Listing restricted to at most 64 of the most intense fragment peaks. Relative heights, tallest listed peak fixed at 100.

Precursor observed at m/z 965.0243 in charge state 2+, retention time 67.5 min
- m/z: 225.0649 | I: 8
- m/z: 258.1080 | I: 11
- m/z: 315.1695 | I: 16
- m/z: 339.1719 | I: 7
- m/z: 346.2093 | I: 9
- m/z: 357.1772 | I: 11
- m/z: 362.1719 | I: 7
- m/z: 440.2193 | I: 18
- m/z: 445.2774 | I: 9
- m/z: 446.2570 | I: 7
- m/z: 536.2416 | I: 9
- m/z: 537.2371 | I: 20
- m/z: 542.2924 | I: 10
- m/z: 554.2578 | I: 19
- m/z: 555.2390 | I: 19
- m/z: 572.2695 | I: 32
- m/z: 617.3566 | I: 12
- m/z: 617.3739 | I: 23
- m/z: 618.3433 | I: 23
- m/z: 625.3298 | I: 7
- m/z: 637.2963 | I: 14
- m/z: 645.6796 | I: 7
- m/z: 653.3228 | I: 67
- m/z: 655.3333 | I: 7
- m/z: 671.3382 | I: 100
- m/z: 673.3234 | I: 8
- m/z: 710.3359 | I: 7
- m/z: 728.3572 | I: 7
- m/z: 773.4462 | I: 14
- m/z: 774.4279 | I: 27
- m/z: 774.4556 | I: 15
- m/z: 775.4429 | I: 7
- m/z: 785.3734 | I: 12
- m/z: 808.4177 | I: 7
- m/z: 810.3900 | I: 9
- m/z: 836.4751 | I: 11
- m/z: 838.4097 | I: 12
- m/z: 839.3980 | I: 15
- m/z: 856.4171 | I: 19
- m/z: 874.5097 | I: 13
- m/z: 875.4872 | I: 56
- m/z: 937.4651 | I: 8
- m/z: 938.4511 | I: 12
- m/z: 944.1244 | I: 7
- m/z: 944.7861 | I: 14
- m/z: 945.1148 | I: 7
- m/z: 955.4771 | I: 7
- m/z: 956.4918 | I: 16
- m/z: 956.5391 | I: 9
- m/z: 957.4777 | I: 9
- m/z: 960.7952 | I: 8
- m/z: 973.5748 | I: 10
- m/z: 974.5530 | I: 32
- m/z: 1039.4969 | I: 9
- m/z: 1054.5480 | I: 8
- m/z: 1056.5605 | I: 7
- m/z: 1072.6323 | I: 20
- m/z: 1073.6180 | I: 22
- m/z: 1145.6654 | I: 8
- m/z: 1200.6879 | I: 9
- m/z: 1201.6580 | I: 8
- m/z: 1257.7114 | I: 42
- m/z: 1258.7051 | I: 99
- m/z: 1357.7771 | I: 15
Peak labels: nothing assigned
Sequence: none found
Measured neutral mass: 1928.034 Da

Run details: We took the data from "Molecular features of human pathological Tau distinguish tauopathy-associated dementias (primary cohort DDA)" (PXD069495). The sample is from Homo sapiens. Sample details: material: cerebral cortex; clinical group: chronic traumatic encephalopathy; extract: sarkosyl-insoluble fraction. For digestion, trypsin was used. The mass spectrometer was timsTOF Pro.